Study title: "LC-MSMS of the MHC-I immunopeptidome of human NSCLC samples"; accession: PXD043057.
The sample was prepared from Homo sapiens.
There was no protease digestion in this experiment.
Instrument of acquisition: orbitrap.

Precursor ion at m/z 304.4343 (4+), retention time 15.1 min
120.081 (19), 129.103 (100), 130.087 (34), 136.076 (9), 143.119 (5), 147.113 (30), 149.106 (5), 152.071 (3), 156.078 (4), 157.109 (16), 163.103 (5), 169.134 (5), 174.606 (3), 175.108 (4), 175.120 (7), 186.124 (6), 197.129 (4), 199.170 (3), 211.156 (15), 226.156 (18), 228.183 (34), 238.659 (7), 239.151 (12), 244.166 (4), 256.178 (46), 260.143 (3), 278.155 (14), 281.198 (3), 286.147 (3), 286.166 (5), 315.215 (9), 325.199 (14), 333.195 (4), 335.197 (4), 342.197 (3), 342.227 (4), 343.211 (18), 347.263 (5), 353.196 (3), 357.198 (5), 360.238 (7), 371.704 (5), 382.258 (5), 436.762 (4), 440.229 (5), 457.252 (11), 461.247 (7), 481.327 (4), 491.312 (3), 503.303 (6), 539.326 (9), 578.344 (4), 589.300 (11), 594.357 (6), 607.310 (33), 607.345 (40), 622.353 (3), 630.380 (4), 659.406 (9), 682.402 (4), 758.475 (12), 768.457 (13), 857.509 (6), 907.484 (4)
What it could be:
- RVSNVRPKMK - 99%
Calculated monoisotopic mass: 1213.7077 Da | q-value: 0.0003 | From protein: USP6 N-terminal-like protein (USP6NL, Q92738) | Position in protein: 526-535 | Species: Homo sapiens | Observed mass: 1213.708 Da | Residues whose order the peaks leave open: R1-V2, P7-K8
Explained peaks:
120.081 19 b2-NH3^2+
129.103 100 y1-H2O
130.087 34 y1-NH3
136.076 9 unassigned
143.119 5 unassigned
147.113 30 y1
149.106 5 unassigned
152.071 3 unassigned
156.078 4 unassigned
157.109 16 unassigned
163.103 5 b3-H2O^2+
169.134 5 unassigned
174.606 3 unassigned
175.108 4 unassigned
175.120 7 unassigned
186.124 6 unassigned
197.129 4 unassigned
199.170 3 unassigned
211.156 15 unassigned
226.156 18 unassigned
228.183 34 a2
238.659 7 unassigned
239.151 12 b2-NH3
244.166 4 unassigned
256.178 46 b2
260.143 3 y2-H2O
278.155 14 y2
281.198 3 unassigned
286.147 3 unassigned
286.166 5 unassigned
315.215 9 a3
325.199 14 b3-H2O
333.195 4 unassigned
335.197 4 unassigned
342.197 3 unassigned
342.227 4 unassigned
343.211 18 b3
347.263 5 unassigned
353.196 3 unassigned
357.198 5 internal-PKM
360.238 7 unassigned
371.704 5 unassigned
382.258 5 internal-RPK
436.762 4 y7^2+
440.229 5 b4-NH3
457.252 11 b4
461.247 7 unassigned
481.327 4 internal-VRPK
491.312 3 unassigned
503.303 6 y4
539.326 9 unassigned
578.344 4 unassigned
589.300 11 unassigned
594.357 6 unassigned
607.310 33 unassigned
607.345 40 unassigned
622.353 3 unassigned
630.380 4 unassigned
659.406 9 y5
682.402 4 unassigned
758.475 12 y6
768.457 13 unassigned
857.509 6 unassigned
907.484 4 unassigned